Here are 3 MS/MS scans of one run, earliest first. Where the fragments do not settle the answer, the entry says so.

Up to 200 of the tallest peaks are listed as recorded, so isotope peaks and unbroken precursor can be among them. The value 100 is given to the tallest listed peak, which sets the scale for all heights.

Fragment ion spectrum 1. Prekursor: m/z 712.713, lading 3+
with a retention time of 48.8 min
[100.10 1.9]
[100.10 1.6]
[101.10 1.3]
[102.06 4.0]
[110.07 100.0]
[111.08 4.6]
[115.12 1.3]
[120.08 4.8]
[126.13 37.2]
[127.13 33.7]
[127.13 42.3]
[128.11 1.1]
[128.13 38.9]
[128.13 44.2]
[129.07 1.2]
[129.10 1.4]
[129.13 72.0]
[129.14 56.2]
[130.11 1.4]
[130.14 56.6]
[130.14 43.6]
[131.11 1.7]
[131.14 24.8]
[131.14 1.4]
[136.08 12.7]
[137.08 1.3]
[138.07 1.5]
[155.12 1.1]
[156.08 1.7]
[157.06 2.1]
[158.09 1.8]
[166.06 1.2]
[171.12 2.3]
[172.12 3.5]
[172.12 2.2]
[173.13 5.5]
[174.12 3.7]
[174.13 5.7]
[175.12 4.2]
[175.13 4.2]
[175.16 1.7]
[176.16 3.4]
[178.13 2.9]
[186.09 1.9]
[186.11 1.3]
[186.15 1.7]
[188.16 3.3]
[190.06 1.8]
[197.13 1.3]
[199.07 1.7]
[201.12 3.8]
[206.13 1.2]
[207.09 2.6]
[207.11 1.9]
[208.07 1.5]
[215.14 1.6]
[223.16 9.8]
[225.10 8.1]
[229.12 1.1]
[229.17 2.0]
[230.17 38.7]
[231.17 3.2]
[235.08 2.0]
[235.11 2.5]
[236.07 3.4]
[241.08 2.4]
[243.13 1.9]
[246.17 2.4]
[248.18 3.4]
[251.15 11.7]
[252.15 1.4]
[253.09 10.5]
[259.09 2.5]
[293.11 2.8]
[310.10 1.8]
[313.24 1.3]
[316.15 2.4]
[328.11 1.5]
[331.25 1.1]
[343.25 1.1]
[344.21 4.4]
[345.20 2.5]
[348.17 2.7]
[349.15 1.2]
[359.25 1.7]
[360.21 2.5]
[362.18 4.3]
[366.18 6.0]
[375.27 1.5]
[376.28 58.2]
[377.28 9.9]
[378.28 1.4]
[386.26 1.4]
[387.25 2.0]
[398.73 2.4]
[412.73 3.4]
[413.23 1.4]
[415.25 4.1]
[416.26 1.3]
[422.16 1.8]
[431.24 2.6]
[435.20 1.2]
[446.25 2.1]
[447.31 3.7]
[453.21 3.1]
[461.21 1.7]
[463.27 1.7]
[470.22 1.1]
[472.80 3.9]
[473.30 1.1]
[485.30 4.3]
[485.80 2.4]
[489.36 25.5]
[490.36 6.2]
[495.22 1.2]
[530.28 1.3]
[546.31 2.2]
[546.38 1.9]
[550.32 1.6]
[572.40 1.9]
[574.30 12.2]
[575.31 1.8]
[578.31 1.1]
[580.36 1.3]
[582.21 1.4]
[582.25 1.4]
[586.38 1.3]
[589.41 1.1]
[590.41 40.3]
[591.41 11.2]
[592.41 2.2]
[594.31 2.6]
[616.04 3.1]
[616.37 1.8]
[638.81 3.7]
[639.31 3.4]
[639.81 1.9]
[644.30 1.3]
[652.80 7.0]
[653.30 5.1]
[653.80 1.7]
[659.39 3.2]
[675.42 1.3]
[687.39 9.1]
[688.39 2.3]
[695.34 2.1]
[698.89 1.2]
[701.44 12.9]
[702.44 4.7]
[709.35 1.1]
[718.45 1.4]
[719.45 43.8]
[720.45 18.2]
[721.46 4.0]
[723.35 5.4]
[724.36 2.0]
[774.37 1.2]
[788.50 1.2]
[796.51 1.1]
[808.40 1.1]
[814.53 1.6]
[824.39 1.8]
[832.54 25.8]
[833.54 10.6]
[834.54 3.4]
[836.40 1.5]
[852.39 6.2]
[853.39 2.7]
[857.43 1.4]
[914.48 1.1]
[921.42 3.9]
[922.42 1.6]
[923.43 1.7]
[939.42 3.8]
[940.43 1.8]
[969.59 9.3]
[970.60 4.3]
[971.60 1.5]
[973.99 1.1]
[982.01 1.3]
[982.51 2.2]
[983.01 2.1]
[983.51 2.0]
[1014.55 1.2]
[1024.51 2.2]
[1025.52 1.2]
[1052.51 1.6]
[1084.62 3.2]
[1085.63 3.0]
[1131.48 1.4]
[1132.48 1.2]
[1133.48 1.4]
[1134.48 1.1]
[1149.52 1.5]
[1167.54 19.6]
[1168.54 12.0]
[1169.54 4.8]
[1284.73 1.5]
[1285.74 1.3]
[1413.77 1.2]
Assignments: -
Sequence: unassigned

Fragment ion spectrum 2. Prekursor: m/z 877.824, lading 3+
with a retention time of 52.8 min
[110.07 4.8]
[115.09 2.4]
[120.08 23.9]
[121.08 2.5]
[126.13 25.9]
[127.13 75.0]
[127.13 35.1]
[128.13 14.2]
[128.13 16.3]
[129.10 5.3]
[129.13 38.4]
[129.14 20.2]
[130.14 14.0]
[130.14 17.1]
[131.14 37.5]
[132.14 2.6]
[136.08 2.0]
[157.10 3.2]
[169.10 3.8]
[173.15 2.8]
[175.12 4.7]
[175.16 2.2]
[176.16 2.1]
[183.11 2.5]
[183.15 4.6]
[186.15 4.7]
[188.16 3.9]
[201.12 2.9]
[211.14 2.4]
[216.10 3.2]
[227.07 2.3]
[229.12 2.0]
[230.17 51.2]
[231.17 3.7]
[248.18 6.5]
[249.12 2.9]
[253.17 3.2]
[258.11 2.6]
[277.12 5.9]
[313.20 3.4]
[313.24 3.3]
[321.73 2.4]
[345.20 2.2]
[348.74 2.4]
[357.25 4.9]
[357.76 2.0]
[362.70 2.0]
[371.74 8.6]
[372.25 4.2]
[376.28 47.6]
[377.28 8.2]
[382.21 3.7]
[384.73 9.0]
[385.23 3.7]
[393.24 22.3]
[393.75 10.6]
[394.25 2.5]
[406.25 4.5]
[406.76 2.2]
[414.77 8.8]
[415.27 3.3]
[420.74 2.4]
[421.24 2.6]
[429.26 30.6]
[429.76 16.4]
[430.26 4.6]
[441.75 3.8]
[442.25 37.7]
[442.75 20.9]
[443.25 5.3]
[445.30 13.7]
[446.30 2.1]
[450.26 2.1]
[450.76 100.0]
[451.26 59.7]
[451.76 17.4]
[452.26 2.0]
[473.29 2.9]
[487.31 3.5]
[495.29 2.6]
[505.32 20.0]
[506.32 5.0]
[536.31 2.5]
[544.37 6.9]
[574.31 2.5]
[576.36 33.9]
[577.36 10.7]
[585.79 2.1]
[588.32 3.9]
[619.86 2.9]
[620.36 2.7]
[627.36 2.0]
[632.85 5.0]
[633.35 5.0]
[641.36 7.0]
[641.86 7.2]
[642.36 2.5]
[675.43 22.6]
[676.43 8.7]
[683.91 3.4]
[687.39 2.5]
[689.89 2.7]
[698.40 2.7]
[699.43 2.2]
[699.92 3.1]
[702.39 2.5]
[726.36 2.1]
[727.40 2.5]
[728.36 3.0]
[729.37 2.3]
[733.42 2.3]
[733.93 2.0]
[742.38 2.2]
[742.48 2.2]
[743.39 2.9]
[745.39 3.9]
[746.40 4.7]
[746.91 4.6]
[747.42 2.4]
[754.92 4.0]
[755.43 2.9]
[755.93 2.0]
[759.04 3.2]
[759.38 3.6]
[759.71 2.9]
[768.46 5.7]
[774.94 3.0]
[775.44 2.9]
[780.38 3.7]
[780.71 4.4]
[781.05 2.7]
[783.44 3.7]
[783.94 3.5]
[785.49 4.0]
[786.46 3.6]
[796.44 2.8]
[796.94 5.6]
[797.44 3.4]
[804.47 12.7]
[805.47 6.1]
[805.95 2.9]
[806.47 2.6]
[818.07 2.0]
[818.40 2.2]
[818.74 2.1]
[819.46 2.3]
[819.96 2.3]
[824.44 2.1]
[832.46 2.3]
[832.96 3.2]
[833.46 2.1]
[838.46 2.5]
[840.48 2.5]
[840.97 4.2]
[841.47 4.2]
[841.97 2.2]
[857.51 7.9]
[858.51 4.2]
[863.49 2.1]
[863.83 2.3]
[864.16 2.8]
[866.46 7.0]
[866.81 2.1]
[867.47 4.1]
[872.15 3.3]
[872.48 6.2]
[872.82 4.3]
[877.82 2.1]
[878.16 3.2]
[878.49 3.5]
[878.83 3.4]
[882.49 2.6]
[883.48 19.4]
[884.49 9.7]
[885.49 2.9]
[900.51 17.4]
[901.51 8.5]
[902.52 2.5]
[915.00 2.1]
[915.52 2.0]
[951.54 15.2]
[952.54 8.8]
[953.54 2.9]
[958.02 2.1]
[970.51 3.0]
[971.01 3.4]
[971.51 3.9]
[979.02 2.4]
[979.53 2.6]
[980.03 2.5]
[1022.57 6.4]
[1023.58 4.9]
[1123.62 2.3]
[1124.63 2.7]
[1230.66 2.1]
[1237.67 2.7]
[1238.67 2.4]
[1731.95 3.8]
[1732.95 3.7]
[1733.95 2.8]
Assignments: y1 at 376.28; y2 at 505.32; y2^2 at 253.17; y3 at 576.36; y4 at 675.43; y5 at 804.47; y6 at 951.54; y7 at 1022.57; b4 at 742.48; b4^2 at 371.74; b5 at 857.51; b5^2 at 429.26; b13^2 at 840.97; b15^2 at 979.02; y2-H2O at 487.31; y5-H2O at 786.46; b5-NH3 at 840.48; b5-NH3^2 at 420.74; b12-H2O^2 at 796.44; b12-NH3^2 at 796.94; b13-NH3^2 at 832.46; b15-NH3^2 at 970.51; precursor-NH3^3 at 872.15; precursor^3 at 877.82; int K[TMT6plex]DD at 588.32; imm(F) at 120.08; whole tag at 230.17; reporter ion at 126.13; reporter ion at 127.13; reporter ion at 127.13; reporter ion at 128.13; reporter ion at 128.13; reporter ion at 129.13; reporter ion at 129.14; reporter ion at 130.14; reporter ion at 130.14; reporter ion at 131.14; imm(F) iso1 at 121.08; reporter ion iso1 at 132.14; whole tag iso1 at 231.17; b4^2 iso1 at 372.25; y1 iso1 at 377.28; b5-NH3^2 iso1 at 421.24; b5^2 iso1 at 429.76; b5^2 iso2 at 430.26; y2 iso1 at 506.32; y3 iso1 at 577.36; y4 iso1 at 676.43; b12-NH3^2 iso1 at 797.44; y5 iso1 at 805.47; y5 iso2 at 806.47; b13-NH3^2 iso1 at 832.96; b13-NH3^2 iso2 at 833.46; b13^2 iso1 at 841.47; b13^2 iso2 at 841.97; b5 iso1 at 858.51; precursor-NH3^3 iso1 at 872.48; precursor-NH3^3 iso2 at 872.82; precursor^3 iso1 at 878.16; precursor^3 iso2 at 878.49; precursor^3 iso3 at 878.83; y6 iso1 at 952.54; y6 iso2 at 953.54; b15-NH3^2 iso1 at 971.01; b15-NH3^2 iso2 at 971.51; b15^2 iso1 at 979.53; b15^2 iso2 at 980.03; y7 iso1 at 1023.58
Sequence: LRK[TMT6plex]DDPVTNLNNAFEVAEK[TMT6plex] - very high, 99%
Modifications: a TMT 6/10/11-plex tag on K3 and a TMT 6/10/11-plex tag on K19
Cleavages seen: 9 of 18
Order not fixed by the main ion series: L1-D4, P6-N12

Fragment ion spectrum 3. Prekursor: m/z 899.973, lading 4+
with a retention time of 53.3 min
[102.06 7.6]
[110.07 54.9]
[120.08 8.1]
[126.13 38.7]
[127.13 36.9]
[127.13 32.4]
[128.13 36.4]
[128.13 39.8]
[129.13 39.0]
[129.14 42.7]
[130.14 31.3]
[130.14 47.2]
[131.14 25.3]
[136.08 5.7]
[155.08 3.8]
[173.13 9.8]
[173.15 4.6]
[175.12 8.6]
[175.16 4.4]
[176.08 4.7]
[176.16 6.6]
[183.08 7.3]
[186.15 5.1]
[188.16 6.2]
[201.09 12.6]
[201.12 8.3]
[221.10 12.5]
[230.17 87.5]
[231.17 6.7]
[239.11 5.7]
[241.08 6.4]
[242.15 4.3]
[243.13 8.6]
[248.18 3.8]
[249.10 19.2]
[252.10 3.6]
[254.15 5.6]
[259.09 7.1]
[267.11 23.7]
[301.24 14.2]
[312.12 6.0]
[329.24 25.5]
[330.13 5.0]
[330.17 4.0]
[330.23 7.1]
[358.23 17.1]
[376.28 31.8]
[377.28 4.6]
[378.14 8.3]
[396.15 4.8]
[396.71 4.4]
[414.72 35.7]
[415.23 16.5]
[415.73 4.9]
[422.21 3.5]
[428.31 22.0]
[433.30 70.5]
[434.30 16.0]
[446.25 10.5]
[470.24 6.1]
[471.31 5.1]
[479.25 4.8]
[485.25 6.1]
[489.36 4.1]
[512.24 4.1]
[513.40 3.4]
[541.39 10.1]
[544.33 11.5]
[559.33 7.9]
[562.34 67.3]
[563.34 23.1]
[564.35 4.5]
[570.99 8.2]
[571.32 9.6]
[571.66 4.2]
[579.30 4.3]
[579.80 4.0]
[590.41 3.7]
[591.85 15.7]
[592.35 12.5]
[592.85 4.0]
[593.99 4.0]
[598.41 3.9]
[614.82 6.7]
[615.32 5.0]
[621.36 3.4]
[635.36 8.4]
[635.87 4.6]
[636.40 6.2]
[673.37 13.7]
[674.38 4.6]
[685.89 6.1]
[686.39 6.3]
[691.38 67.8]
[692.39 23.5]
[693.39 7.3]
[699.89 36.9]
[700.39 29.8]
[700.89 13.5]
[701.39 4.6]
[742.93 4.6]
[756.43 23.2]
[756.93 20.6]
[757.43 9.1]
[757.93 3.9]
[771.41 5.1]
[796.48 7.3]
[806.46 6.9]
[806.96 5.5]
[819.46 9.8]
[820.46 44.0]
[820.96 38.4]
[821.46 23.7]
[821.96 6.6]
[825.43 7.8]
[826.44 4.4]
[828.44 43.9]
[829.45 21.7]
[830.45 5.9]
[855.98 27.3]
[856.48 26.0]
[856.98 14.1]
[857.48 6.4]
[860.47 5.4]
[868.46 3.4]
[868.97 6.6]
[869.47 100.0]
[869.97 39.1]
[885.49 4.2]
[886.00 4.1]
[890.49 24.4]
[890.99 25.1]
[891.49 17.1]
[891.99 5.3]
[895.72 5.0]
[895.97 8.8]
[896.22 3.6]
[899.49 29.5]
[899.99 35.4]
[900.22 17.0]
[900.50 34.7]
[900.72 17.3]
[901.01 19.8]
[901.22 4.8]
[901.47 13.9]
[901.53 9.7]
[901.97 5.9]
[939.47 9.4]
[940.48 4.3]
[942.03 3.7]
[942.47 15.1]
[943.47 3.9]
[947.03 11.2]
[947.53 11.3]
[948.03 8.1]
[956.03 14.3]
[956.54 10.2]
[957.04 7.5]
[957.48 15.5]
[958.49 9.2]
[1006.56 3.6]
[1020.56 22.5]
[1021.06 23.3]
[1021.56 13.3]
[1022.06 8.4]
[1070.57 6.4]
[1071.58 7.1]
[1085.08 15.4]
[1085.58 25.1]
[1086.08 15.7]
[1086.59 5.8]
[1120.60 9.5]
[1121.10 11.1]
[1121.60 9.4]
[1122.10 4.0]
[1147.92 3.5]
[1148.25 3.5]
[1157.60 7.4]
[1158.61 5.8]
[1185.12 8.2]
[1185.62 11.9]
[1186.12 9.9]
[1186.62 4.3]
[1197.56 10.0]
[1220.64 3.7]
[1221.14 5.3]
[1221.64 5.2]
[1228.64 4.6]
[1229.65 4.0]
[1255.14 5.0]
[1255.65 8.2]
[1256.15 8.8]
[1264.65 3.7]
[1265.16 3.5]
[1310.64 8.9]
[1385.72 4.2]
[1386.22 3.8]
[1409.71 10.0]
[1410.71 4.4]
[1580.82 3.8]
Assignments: y1 at 376.28; y2 at 433.30; y3 at 562.34; y4 at 691.38; y5 at 828.44; y5^2 at 414.72; y6 at 957.48; y6^2 at 479.25; y7 at 1070.57; y8 at 1157.60; y8^2 at 579.30; y9 at 1228.64; y9^2 at 614.82; b1 at 358.23; b2 at 471.31; b5 at 825.43; b6^2 at 591.85; b7^2 at 635.36; b8^2 at 699.89; b9^2 at 756.43; b10^2 at 820.46; b11^2 at 855.98; b13^2 at 956.03; b14^2 at 1020.56; b15^2 at 1085.08; b16^2 at 1120.60; b17^2 at 1185.12; b18^2 at 1220.64; y3-H2O at 544.33; y4-H2O at 673.37; y6-H2O at 939.47; y6-H2O^2 at 470.24; b12-H2O^2 at 890.49; b13-H2O^2 at 947.03; b19-H2O^2 at 1255.14; a1 at 330.23; precursor-NH3^4 at 895.72; int SL-CO at 173.13; int EA-H2O at 183.08; int EA at 201.09; int SL at 201.12; int EH-CO at 239.11; int EE-H2O at 241.08; int LQ at 242.15; int EL at 243.13; int EH-H2O at 249.10; int EE at 259.09; int EH at 267.11; int EEA-H2O at 312.12; int EEA at 330.13; int SEL at 330.17; int EHE-H2O at 378.14; int EHE at 396.15; imm(E) at 102.06; imm(H) at 110.07; whole tag at 230.17; reporter ion at 126.13; reporter ion at 127.13; reporter ion at 127.13; reporter ion at 128.13; reporter ion at 128.13; reporter ion at 129.13; reporter ion at 129.14; reporter ion at 130.14; reporter ion at 130.14; reporter ion at 131.14; whole tag iso1 at 231.17; y1 iso1 at 377.28; y5^2 iso1 at 415.23; y5^2 iso2 at 415.73; y2 iso1 at 434.30; y3 iso1 at 563.34; y3 iso2 at 564.35; y8^2 iso1 at 579.80; b6^2 iso1 at 592.35; b6^2 iso2 at 592.85; y9^2 iso1 at 615.32; b7^2 iso1 at 635.87; y4-H2O iso1 at 674.38; y4 iso1 at 692.39; y4 iso2 at 693.39; b8^2 iso1 at 700.39; b8^2 iso2 at 700.89; b8^2 iso3 at 701.39; b9^2 iso1 at 756.93; b9^2 iso2 at 757.43; b9^2 iso3 at 757.93; b10^2 iso1 at 820.96; b10^2 iso2 at 821.46; b10^2 iso3 at 821.96; b5 iso1 at 826.44; y5 iso1 at 829.45; y5 iso2 at 830.45; b11^2 iso1 at 856.48; b11^2 iso2 at 856.98; b11^2 iso3 at 857.48; b12-H2O^2 iso1 at 890.99; b12-H2O^2 iso2 at 891.49; b12-H2O^2 iso3 at 891.99; precursor-NH3^4 iso1 at 895.97; precursor-NH3^4 iso2 at 896.22; y6-H2O iso1 at 940.48; b13-H2O^2 iso1 at 947.53; b13-H2O^2 iso2 at 948.03; b13^2 iso1 at 956.54; b13^2 iso2 at 957.04; y6 iso1 at 958.49; b14^2 iso1 at 1021.06; b14^2 iso2 at 1021.56; b14^2 iso3 at 1022.06; y7 iso1 at 1071.58; b15^2 iso1 at 1085.58; b15^2 iso2 at 1086.08; b15^2 iso3 at 1086.59; b16^2 iso1 at 1121.10; b16^2 iso2 at 1121.60; b16^2 iso3 at 1122.10; y8 iso1 at 1158.61; b17^2 iso1 at 1185.62; b17^2 iso2 at 1186.12; b17^2 iso3 at 1186.62; b18^2 iso1 at 1221.14; b18^2 iso2 at 1221.64; y9 iso1 at 1229.65; b19-H2O^2 iso1 at 1255.65; b19-H2O^2 iso2 at 1256.15
Sequence: [TMT6plex]-QID[Dehydrated]QEK[TMT6plex]SELQASLEEAEASLEHEEGK[TMT6plex] - moderate, 75%; alternatively [TMT6plex]-QIDQE[Dehydrated]K[TMT6plex]SELQASLEEAEASLEHEEGK[TMT6plex] - very low, 10%

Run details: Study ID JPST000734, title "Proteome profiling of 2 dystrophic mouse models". Material from Mus musculus was analysed. Muscle cryosections lysed in SDS, filter-aided digestion with trypsin, TMT10plex labelling, IPG-IEF pH 3.7-4.9 peptide fractionation; nanoLC C18 with DMSO/formic acid gradient, Q Exactive data-dependent top-5 HCD. Sample details: strain: C57BL/6 background; material: tibialis anterior muscle; health: mixed: healthy and Duchenne muscular dystrophy models; multiplexed genotypes: wild type, mdx, mdx52 (3 mice each); fraction: IEF fraction 36. Protein cleavage by trypsin. Instrument = Q Exactive; fragmentation = HCD.